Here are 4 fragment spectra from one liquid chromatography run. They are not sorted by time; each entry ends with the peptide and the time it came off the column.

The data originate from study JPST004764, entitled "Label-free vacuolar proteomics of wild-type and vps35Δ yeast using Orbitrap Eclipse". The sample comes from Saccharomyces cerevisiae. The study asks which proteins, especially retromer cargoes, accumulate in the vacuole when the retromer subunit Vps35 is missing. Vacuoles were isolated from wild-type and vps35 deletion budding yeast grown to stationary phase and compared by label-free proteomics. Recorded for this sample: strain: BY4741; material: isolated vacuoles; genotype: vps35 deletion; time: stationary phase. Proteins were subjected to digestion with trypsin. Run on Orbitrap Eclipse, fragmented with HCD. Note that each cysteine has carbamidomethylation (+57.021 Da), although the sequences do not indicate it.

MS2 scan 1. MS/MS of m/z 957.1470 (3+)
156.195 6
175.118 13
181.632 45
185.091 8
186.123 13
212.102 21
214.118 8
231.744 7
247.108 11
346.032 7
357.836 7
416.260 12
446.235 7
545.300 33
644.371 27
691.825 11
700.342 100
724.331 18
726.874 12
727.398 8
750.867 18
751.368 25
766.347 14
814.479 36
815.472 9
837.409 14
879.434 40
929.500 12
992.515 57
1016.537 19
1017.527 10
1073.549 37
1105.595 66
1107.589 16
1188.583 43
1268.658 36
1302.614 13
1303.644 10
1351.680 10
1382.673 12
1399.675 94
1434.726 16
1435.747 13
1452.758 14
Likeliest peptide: NVNEATHILIYTTPNN[+0.9840]GSDGIVEIQR
Confidence in the match: 98%
Runners-up: nothing close
Annotation: 175.118 (y1 +R); 416.260 (y3 +IQ); 545.300 (y4 +E); 644.371 (y5 +V); 814.479 (y7 +GI); 929.500 (y8 +D); 1016.537 (y9 +S); 1073.549 (y10 +G); 1188.583 (y11 +N[+0.9840]); 1302.614 (y12 +N); 1399.675 (y13 +P); 700.342 (y13^2); 750.867 (y14^2 +T); 214.118 (b2 +NV); 766.347 (b7); 879.434 (b8 +I); 992.515 (b9 +L); 1105.595 (b10 +I); 1268.658 (b11 +Y); 691.825 (y13-NH3^2); 1452.758 (b13-H2O); 726.874 (b13-H2O^2); 186.123 (a2); 212.102 (internal-PN); 751.368 (y14^2 M+1)
tR = 52.1 min

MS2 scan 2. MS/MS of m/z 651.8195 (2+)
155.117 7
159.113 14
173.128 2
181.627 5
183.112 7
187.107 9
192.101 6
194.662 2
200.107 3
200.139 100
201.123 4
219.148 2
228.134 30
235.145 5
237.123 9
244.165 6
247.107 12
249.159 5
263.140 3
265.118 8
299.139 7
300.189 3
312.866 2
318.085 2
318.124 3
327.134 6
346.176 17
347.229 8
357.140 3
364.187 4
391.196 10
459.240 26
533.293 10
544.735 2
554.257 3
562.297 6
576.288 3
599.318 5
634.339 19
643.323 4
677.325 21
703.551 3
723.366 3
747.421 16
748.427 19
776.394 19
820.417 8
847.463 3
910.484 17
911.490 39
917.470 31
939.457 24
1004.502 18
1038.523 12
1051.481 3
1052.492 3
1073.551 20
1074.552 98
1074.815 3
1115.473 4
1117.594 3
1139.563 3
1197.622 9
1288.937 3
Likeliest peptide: YTVYVN[+0.9840]GNFPK
Confidence in the match: 99%
Runners-up: nothing close
Annotation: 244.165 (y2 +PK); 562.297 (y5 +GNF); 677.325 (y6 +N[+0.9840]); 776.394 (y7 +V); 939.457 (y8 +Y); 1038.523 (y9 +V); 1139.563 (y10 +T); 265.118 (b2 +YT); 364.187 (b3 +V); 247.107 (b2-H2O); 346.176 (b3-H2O); 237.123 (a2)
tR = 38.6 min

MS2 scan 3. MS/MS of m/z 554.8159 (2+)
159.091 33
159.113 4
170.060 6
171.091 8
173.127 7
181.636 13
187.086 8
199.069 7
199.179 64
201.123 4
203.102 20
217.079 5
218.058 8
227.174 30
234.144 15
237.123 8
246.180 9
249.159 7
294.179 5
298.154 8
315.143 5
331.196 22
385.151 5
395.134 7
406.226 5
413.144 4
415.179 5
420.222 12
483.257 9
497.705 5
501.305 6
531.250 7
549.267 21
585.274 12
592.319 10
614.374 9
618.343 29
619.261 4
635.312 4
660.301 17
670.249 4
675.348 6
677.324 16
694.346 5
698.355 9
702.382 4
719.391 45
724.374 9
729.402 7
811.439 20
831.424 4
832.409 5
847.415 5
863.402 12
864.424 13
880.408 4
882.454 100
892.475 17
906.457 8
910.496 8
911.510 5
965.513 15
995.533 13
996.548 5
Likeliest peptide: LLYTGSVEVK
Confidence in the match: 99%
Runners-up: nothing close
Annotation: 246.180 (y2 +VK); 618.343 (y6); 719.391 (y7 +T); 882.454 (y8 +Y); 995.533 (y9 +L); 227.174 (b2 +LL); 199.179 (a2)
tR = 31.2 min

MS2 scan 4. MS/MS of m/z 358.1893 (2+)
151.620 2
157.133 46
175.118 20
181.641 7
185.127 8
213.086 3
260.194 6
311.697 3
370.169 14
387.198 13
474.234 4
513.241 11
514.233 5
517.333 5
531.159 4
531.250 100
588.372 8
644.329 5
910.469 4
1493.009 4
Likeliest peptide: ALGSPDR
Confidence in the match: 99%
Runners-up: nothing close
Annotation: 175.118 (y1 +R); 387.198 (y3 +PD); 474.234 (y4 +S); 531.250 (y5 +G); 644.329 (y6 +L); 185.127 (b2 +AL); 370.169 (y3-NH3); 513.241 (y5-H2O); 514.233 (y5-NH3); 157.133 (a2); 213.086 (internal-PD)
tR = 13.7 min